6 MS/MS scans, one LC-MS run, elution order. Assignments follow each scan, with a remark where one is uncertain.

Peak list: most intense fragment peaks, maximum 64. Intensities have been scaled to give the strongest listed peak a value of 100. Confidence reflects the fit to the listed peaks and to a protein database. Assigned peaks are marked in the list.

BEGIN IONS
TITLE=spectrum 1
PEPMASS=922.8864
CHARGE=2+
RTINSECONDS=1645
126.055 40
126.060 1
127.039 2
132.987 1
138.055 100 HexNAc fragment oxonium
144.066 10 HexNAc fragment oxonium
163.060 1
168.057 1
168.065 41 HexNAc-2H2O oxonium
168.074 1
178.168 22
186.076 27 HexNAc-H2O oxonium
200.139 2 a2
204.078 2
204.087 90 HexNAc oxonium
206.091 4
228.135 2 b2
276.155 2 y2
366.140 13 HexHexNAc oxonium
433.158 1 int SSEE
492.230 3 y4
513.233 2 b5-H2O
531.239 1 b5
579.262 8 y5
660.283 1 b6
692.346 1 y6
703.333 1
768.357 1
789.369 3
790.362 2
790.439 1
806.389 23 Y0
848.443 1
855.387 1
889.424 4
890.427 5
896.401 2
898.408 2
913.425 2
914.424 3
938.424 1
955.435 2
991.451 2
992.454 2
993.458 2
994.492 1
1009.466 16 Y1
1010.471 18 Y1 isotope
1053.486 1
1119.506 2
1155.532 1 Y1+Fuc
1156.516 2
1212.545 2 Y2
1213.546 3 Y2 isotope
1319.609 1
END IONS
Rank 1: N(HexNAc2Hex3Fuc1)ISSEEK
How sure: high, 90%
Modified residues: an N-glycan of composition HexNAc2Hex3Fuc1 on N1
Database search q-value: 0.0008
Observed mass: 1843.758 Da
Order not shown by the fragments: S4-E5

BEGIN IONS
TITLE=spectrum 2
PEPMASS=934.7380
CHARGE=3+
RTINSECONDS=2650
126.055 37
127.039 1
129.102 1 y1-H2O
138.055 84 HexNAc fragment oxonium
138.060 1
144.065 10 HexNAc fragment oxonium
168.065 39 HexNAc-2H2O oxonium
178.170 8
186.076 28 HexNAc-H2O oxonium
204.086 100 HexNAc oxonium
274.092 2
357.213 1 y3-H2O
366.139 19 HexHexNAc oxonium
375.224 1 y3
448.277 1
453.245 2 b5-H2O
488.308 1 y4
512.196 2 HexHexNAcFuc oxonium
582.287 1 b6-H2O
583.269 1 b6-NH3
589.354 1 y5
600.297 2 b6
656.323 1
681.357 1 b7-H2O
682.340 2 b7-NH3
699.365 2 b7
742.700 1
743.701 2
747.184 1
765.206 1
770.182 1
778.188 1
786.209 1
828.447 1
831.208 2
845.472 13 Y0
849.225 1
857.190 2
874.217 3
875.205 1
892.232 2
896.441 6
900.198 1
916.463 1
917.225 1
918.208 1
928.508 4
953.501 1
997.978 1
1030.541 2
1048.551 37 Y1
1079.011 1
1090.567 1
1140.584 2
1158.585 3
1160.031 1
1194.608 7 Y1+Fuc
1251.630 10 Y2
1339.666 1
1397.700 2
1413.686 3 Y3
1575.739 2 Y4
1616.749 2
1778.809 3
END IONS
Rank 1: ANATIEVK with an N-glycan of about 1956 Da, composition not settled, taking the precursor as the M+1 isotope peak
How sure: high, 90%
Observed mass: 2801.192 Da

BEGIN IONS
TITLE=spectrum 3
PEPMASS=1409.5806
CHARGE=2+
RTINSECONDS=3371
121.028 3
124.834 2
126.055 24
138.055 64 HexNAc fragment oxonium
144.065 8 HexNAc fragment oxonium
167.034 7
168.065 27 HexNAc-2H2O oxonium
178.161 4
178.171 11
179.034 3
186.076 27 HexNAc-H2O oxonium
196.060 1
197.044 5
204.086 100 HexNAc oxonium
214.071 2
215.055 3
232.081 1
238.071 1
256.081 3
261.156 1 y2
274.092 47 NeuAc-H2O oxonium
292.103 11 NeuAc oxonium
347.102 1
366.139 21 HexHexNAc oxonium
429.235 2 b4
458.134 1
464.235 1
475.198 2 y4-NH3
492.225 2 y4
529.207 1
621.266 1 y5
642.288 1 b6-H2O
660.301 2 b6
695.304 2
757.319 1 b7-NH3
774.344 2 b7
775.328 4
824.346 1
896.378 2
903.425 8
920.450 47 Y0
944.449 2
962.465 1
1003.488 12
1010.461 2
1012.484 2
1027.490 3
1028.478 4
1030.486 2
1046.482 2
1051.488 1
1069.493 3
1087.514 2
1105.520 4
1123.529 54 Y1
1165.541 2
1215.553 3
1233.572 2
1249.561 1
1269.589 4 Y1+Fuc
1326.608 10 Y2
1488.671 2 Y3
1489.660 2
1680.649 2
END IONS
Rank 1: LSVEC(cam)ANK plus an N-glycan near 1898 Da; its composition is open
How sure: high, 90%
Observed mass: 2817.147 Da

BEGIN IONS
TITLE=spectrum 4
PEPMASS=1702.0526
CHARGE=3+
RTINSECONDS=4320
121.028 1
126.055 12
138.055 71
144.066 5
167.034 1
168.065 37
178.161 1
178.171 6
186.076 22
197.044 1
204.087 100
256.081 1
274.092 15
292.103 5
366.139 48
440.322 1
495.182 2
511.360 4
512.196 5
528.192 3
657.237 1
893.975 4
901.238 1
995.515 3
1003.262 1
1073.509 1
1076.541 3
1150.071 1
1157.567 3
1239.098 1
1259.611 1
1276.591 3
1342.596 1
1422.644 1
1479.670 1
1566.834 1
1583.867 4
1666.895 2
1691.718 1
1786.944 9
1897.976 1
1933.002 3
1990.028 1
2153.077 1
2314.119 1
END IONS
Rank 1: none found
Observed mass: 5103.136 Da

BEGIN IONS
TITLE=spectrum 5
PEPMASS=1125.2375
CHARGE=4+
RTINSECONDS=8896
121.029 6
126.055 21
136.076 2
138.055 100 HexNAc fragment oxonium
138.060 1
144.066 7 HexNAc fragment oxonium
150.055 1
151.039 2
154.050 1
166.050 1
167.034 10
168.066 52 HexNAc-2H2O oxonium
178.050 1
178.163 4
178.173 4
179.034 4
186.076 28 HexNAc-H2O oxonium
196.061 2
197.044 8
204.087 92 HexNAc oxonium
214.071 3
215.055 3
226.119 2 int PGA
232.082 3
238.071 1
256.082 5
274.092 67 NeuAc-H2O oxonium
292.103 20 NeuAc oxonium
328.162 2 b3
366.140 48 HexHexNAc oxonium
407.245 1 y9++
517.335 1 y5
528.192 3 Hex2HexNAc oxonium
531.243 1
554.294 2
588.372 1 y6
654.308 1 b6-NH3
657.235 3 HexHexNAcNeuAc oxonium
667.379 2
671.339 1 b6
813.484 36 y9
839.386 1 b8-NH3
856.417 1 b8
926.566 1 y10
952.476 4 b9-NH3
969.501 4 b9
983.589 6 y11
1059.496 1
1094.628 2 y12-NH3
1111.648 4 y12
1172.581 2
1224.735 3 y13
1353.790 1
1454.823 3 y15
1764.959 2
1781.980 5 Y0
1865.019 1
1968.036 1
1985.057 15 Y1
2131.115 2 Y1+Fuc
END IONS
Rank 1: NN(HexNAc5Hex6Fuc1NeuAc2)VTEIQGIPGAASGLIK
How sure: high, 90%
Modified residues: an N-glycan of composition HexNAc5Hex6Fuc1NeuAc2 on N2
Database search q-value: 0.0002
Observed mass: 4496.921 Da
Order not shown by the fragments: N1-V3, T4-E5, P10-A12, S14-K18

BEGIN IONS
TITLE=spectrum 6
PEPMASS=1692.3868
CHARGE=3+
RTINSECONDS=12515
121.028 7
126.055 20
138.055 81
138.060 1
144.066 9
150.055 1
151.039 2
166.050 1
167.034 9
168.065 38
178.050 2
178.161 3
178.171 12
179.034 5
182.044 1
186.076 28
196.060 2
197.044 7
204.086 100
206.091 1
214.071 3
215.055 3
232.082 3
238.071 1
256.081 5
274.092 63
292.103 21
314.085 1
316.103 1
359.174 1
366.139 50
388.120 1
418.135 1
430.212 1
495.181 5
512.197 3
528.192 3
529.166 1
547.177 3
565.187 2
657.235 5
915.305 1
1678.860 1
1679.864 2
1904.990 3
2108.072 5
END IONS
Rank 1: no reliable match
Observed mass: 5074.139 Da

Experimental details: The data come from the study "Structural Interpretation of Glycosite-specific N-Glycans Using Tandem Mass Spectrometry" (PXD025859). Recorded for this sample: organism: Mus musculus; material: brain; treatment: untreated; extract: C18 desalting, MAX then HILIC glycopeptide enrichment. The protein sample was treated with trypsin for digestion. The fragmentation method was HCD, and the measurements were made on Orbitrap Fusion Lumos.